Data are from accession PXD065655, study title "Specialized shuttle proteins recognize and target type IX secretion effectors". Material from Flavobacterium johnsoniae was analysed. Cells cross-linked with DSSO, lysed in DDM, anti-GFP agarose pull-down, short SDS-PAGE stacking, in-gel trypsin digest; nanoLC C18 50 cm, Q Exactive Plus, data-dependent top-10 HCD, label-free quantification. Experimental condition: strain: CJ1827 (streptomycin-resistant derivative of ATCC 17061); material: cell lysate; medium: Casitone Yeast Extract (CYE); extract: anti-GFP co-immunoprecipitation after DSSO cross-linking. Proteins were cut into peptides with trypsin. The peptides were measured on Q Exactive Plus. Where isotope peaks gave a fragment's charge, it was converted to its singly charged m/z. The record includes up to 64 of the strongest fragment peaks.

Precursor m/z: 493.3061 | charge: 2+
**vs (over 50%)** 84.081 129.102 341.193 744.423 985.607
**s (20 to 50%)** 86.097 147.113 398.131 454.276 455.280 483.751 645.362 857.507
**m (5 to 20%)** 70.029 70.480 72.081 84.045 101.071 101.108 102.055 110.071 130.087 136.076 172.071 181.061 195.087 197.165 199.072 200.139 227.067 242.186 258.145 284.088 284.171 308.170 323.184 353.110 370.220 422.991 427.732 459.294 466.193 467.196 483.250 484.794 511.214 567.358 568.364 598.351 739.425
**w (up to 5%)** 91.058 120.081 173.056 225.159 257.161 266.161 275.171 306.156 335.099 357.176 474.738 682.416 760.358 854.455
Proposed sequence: KLVGEALQK (0.99)
Mods: none
Calculated monoisotopic mass: 984.5968 Da
Precursor mass error: +0.9 ppm
Intensity explained: 55%
Cleavages seen: 7 of 8
Order not shown by the fragments: G4-E5
Annotation: 147.113 y1+, 275.171 y2+, 459.294 y4+, 645.362 y6+, 323.184 y6++, 744.423 y7+, 857.507 y8+, 242.186 b2+, 598.351 b6+, 129.102 y1-H2O+, 130.087 y1-NH3+, 257.161 y2-H2O+, 258.145 y2-NH3+, 225.159 b2-NH3+, 101.108 a1+, 484.794 p-NH3++, 985.607 p+, 357.176 internal-VGEA, 72.081 imm(V), 84.045 imm(E-H2O), 84.081 imm(K-NH3), 86.097 imm(L/I), 101.071 imm(Q), 102.055 imm(E)